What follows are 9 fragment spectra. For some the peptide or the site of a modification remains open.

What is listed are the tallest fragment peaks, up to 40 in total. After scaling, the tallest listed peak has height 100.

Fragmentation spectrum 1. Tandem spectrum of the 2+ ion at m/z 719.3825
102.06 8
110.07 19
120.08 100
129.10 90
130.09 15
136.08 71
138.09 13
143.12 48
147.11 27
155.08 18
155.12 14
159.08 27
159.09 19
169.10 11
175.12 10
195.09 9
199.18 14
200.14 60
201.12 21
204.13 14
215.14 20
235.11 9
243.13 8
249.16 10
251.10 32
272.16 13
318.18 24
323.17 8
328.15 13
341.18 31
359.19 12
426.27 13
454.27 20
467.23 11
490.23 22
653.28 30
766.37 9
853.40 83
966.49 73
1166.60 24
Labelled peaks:
  147.11 y1 +K
  490.23 y4 +GD[Carbamidomethyl]N
  653.28 y5 +Y
  766.37 y6 +L
  853.40 y7 +S
  966.49 y8 +I
  1166.60 y10 +SI
  159.08 b2 +TG
  272.16 b3 +L
  359.19 b4 +S
  129.10 y1-H2O
  130.09 y1-NH3
  341.18 b4-H2O
  454.27 b5-H2O
  201.12 internal-LS
  136.08 imm(Y)
Rank 1: TGLSIISLYGD[Carbamidomethyl]NK (0.35)

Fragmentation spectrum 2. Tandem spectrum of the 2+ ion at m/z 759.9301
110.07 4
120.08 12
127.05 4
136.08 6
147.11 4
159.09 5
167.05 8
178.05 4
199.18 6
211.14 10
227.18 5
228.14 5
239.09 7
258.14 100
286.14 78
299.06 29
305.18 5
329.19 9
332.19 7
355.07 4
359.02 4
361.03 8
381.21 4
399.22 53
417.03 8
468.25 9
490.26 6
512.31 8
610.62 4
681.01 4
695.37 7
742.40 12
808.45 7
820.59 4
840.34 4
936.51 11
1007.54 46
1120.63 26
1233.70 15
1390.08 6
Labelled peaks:
  147.11 y1 +K
  305.18 y3 +AS
  468.25 y4 +Y
  695.37 y6 +NL
  808.45 y7 +L
  936.51 y8 +Q
  1007.54 y9 +A
  1120.63 y10 +I
  1233.70 y11 +L
  286.14 b2 +D[Carbamidomethyl]I
  399.22 b3 +L
  512.31 b4 +I
  381.21 b3-H2O
  258.14 a2
  199.18 internal-IL-CO
  227.18 internal-IL
  228.14 internal-LN
  136.08 imm(Y)
Rank 1: D[Carbamidomethyl]ILIAQLNLYASK (0.50); or [Carbamidomethyl]-DILIAQLNLYASK (0.25)

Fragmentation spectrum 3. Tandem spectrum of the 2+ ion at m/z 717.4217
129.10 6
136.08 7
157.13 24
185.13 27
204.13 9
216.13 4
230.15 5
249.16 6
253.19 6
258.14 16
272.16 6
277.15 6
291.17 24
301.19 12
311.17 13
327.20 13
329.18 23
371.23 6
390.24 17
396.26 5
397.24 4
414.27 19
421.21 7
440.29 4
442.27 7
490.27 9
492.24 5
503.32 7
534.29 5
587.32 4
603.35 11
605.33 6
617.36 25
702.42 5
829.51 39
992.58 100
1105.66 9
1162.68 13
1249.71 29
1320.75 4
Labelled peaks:
  390.24 y3 +KDK
  503.32 y4 +L
  129.10 y1-H2O
  136.08 imm(Y)
Rank 1: E[Carbamidomethyl]GKYLLVALKDK (0.20); or IAGSLKTLDM[Oxidation]LKK (0.15); or [Carbamidomethyl]-EGKYLLVALKDK (0.10); or EGK[Carbamidomethyl]YLLVALKDK (0.05)

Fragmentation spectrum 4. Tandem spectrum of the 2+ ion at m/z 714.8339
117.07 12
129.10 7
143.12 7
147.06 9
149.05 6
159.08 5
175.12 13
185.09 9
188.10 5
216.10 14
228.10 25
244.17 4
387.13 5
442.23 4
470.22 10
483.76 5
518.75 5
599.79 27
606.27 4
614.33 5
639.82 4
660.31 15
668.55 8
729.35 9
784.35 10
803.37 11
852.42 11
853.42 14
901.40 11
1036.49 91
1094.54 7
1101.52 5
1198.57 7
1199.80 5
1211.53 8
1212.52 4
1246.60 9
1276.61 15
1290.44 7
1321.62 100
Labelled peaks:
  244.17 y2 +PK
  614.33 y6
  729.35 y7 +D
  901.40 y8 +D[Carbamidomethyl]
  1101.52 y10 +SL
  1198.57 y11 +P
  599.79 y11^2
  129.10 y1-H2O
Rank 1: ETPSLD[Carbamidomethyl]DAGNQPK (0.35)

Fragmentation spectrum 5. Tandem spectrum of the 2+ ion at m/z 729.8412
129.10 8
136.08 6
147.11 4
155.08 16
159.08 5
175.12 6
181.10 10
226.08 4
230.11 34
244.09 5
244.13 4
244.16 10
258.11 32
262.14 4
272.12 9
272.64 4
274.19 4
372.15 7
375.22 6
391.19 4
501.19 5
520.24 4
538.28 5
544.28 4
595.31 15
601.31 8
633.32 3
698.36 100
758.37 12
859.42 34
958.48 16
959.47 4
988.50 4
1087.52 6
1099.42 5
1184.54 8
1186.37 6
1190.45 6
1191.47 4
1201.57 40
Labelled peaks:
  147.11 y1 +K
  262.14 y2 +D
  375.22 y3 +L
  538.28 y4 +Y
  595.31 y5 +G
  758.37 y6 +Y
  859.42 y7 +T
  958.48 y8 +V
  1201.57 y10 +NE
  258.11 b2 +AE[Carbamidomethyl]
  372.15 b3 +N
  501.19 b4 +E
  129.10 y1-H2O
  244.13 y2-H2O
  1184.54 y10-NH3
  230.11 a2
  226.08 internal-NE-H2O
  244.09 internal-NE
  136.08 imm(Y)
Rank 1: AE[Carbamidomethyl]NEVTYGYLDK (0.60); or [Carbamidomethyl]-AENEVTYGYLDK (0.10)

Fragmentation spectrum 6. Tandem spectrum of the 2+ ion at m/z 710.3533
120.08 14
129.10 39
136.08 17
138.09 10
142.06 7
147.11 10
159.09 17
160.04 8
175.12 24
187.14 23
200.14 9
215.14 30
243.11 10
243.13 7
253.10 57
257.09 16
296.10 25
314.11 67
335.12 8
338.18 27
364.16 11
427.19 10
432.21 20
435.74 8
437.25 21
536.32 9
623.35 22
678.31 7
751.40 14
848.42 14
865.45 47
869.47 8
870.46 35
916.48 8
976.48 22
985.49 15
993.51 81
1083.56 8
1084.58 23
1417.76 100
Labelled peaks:
  175.12 y1 +R
  338.18 y2 +Y
  437.25 y3 +V
  536.32 y4 +V
  623.35 y5 +S
  751.40 y6 +Q
  865.45 y7 +N
  993.51 y8 +Q
  257.09 b2 +[Formyl]-NN
  314.11 b3 +G
  427.19 b4 +L
  848.42 y7-NH3
  976.48 y8-NH3
  296.10 b3-H2O
  243.11 internal-QN
  136.08 imm(Y)
Rank 1: [Formyl]-NNGLQNQSVVYR (0.90)
Formula: C59H94N20O21
Calculated monoisotopic mass: 1418.6902 Da
Bond coverage: 10 of 11
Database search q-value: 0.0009

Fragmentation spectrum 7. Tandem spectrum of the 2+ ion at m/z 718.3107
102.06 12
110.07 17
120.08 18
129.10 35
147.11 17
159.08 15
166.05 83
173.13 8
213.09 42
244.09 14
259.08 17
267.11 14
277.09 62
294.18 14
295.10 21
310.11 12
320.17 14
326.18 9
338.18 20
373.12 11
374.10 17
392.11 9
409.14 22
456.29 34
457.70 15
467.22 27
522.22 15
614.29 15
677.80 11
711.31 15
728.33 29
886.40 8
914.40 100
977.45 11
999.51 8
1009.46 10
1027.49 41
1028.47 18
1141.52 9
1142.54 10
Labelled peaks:
  166.05 y1 +M[Oxidation]
  295.10 y2 +E
  409.14 y3 +N
  522.22 y4 +L
  338.18 b3 +SLH
  467.22 b4 +E
  614.29 b5 +F
  728.33 b6 +N
  914.40 b7 +E[Carbamidomethyl]
  457.70 b7^2
  1027.49 b8 +L
  1141.52 b9 +N
  277.09 y2-H2O
  392.11 y3-NH3
  320.17 b3-H2O
  711.31 b6-NH3
  173.13 a2
  886.40 a7
  244.09 internal-NE
  267.11 internal-HE
  102.06 imm(E)
  110.07 imm(H)
  120.08 imm(F)
Rank 1: SLHEFNE[Carbamidomethyl]LNEM[Oxidation] (0.90)
Formula: C60H90N16O23S
Calculated monoisotopic mass: 1434.6085 Da
Bond coverage: 8 of 10
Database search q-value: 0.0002

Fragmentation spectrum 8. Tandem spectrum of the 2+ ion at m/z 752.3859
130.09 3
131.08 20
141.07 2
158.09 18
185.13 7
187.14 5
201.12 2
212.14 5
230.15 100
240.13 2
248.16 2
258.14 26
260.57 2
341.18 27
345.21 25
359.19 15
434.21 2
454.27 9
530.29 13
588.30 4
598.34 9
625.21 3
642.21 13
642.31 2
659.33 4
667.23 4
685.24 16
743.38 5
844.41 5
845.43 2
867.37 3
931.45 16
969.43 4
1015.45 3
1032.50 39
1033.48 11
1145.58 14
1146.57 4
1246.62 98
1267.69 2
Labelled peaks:
  248.16 y2 +TK
  345.21 y3 +P
  530.29 y5 +GQ
  659.33 y6 +E
  844.41 y8 +NA
  931.45 y9 +S
  1032.50 y10 +T
  1145.58 y11 +I
  1246.62 y12 +T
  258.14 b2 +[Carbamidomethyl]-TV
  359.19 b3 +T
  845.43 b8
  130.09 y1-NH3
  642.31 y6-NH3
  1015.45 y10-NH3
  240.13 b2-H2O
  341.18 b3-H2O
  454.27 b4-H2O
  131.08 a1
  230.15 a2
  743.38 precursor-H2O^2
  201.12 internal-VT
Rank 1: [Carbamidomethyl]-TVTITSNAEGQPTK (0.65)

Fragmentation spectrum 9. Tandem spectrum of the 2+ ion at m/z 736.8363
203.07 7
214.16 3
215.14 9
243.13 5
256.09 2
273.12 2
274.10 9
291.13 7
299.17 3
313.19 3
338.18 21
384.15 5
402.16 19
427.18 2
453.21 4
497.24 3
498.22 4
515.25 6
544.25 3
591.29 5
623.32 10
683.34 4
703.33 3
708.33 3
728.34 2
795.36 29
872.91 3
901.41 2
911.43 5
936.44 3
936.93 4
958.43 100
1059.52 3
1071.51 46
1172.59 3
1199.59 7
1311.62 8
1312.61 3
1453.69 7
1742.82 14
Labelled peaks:
  338.18 y2 +YR
  453.21 y3 +D
  623.32 y5 +GL
  795.36 y6 +D[Carbamidomethyl]
  958.43 y7 +Y
  1071.51 y8 +I
  1199.59 y9 +Q
  203.07 b2 +SD
  274.10 b3 +A
  402.16 b4 +Q
  515.25 b5 +I
  591.29 y9-H2O^2
  256.09 b3-H2O
  384.15 b4-H2O
  497.24 b5-H2O
  498.22 b5-NH3
  313.19 internal-AQI
Rank 1: SDAQIYD[Carbamidomethyl]GLDYR (0.75)

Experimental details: Taxonomy: Flavobacterium johnsoniae. The proteins were cleaved with trypsin. The mass spectrometer used for acquisition was Q Exactive Plus. Peaks come from MaxQuant's processed lists, in which most multiply charged fragments are given as 1+.